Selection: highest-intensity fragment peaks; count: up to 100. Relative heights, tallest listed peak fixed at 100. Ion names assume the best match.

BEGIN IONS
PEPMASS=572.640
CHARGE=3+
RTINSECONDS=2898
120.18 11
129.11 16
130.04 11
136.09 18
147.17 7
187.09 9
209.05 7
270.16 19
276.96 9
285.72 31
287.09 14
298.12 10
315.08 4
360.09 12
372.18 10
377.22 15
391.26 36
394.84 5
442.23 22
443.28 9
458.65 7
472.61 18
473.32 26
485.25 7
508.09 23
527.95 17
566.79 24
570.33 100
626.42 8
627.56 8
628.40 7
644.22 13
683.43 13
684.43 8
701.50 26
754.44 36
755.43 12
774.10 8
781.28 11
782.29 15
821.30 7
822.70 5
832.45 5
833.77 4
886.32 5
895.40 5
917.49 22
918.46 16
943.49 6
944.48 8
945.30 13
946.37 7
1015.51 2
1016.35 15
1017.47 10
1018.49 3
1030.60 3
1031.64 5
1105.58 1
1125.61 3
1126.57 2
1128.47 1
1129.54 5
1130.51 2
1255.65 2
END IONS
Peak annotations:
- Imm-F, 120.18
- y1-H2O+, 129.11
- Imm-Y, 136.09
- y1+, 147.17
- y5++, 285.72
- a2+, 287.09
- b2-NH3+, 298.12
- b2+, 315.08
- y3+, 360.09
- b6-H2O++, 391.26
- b7-H2O++, 472.61
- y4+, 473.32
- b8-H2O++, 508.09
- y9++, 527.95
- prec-H2O+++, 566.79
- y5+, 570.33
- b5-H2O+, 644.22
- y6+, 683.43
- y12++, 701.50
- y7+, 754.44
- y7+ 13C, 755.43
- b6-H2O+, 781.28
- b6-NH3+, 782.29
- y8+, 917.49
- y8+ 13C, 918.46
- b8-NH3+, 1016.35
- b8-NH3+ 13C, 1017.47
- y10+, 1125.61
- y10+ 13C, 1126.57
- b9-H2O+, 1128.47
- b9-NH3+, 1129.54
- b9-NH3+ 13C, 1130.51
Candidate peptides:
1. QWFEAHYALPLGRK, probability 99%
Modifications: none
Formula: C82H118N22O19
Intensity explained: 70%
Observed mass: 1714.898 Da
Order taken from the database: Q1-W2, F3-E4, G12-R13

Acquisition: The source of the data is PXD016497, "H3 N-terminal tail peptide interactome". The sample originates from Xenopus laevis. The sample: material: egg extract; extract: biotinylated H3.3 N-terminal tail peptide pull-down, streptavidin beads. Proteins were cut into peptides with trypsin. The measurements used Orbitrap Fusion as the mass spectrometer and HCD for fragmentation. Fragment m/z values are accurate only to about 0.5.